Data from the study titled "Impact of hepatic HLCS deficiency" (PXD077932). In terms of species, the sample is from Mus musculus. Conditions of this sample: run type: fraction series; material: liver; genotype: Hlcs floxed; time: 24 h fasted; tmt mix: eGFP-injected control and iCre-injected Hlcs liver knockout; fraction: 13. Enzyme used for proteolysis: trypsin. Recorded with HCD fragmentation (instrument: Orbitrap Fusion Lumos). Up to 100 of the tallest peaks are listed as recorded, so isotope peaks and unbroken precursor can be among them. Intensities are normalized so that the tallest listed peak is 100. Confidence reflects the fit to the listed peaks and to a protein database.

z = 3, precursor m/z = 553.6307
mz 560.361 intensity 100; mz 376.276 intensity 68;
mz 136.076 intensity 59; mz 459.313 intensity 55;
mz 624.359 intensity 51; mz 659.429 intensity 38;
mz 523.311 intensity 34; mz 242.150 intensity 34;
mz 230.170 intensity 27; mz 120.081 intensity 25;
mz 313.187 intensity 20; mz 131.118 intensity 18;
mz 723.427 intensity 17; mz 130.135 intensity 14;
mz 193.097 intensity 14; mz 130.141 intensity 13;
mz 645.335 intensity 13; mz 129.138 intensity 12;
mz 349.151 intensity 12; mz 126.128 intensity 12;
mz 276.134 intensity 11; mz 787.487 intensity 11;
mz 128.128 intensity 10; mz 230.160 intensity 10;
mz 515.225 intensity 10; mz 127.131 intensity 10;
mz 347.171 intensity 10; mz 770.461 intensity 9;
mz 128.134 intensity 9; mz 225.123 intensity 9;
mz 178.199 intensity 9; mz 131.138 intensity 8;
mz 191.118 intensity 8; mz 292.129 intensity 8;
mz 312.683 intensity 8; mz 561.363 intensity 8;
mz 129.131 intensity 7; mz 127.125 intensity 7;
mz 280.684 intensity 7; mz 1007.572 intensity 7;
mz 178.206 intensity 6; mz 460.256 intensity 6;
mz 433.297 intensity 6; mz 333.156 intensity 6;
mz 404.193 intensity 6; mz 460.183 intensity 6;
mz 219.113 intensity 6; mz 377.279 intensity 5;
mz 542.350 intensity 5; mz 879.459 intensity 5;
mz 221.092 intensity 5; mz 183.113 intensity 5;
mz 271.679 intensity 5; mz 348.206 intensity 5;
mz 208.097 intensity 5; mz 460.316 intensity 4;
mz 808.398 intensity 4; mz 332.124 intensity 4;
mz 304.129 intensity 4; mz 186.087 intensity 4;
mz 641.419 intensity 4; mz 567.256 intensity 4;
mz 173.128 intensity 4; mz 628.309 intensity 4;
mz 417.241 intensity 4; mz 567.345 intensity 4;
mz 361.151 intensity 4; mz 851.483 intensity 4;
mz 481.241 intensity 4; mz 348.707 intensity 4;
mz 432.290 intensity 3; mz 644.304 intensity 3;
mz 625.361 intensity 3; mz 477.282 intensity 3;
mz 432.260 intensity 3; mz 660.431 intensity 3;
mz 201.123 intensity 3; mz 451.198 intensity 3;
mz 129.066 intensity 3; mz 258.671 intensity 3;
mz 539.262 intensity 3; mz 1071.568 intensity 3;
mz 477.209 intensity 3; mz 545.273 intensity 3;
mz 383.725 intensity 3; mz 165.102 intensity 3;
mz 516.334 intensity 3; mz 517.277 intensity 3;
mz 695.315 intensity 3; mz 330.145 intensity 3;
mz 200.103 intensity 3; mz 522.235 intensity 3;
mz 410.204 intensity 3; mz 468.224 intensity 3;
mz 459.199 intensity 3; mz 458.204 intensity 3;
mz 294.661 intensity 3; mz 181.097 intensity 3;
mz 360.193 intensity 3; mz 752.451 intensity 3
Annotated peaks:
376.276 → y1 +K[TMT6plex]
523.311 → y2 +M[Oxidation]
624.359 → y3 +T
312.683 → y3^2
723.427 → y4 +V
851.483 → y5 +Q
1071.568 → y7 +GY
242.150 → b2 +LQ
313.187 → b3 +A
460.256 → b4 +F
645.335 → b6 +QG
808.398 → b7 +Y
459.313 → y2-CH4SO
560.361 → y3-CH4SO
280.684 → y3-CH4SO^2
659.429 → y4-CH4SO
787.487 → y5-CH4SO
417.241 → y5-H2O^2
1007.572 → y7-CH4SO
225.123 → b2-NH3
628.309 → b6-NH3
432.260 → a4
173.128 → int. VT-CO
183.113 → int. VT-H2O
186.087 → int. QG
191.118 → int. AF-CO
193.097 → int. GY-CO
200.103 → int. QA
201.123 → int. VT
219.113 → int. AF
221.092 → int. GY
276.134 → int. FQ
292.129 → int. YQ
333.156 → int. FQG
347.171 → int. QAF
349.151 → int. QGY
404.193 → int. AFQG
477.209 → int. QGYQ
120.081 → imm. F
136.076 → imm. Y
230.170 → whole tag
126.128 → tag reporter
127.125 → tag reporter
127.131 → tag reporter
128.128 → tag reporter
128.134 → tag reporter
129.131 → tag reporter
129.138 → tag reporter
130.135 → tag reporter
130.141 → tag reporter
131.138 → tag reporter
377.279 → y1+i
460.316 → y2-CH4SO+i
561.363 → y3-CH4SO+i
625.361 → y3+i
660.431 → y4-CH4SO+i
Call: LQAFQGYQVTM[Oxidation]K[TMT6plex]
ID confidence: 99%
Other candidates: none
Modifications: oxidation on M11 and a TMT 6/10/11-plex tag on K12; Mass error: +0.1 ppm; Intensity explained: 81%; Protein match: Ornithine transcarbamylase, mitochondrial (Otc, P11725); Protein positions: 278-289; Observed mass: 1657.870 Da; Order not shown by the fragments: L1-Q2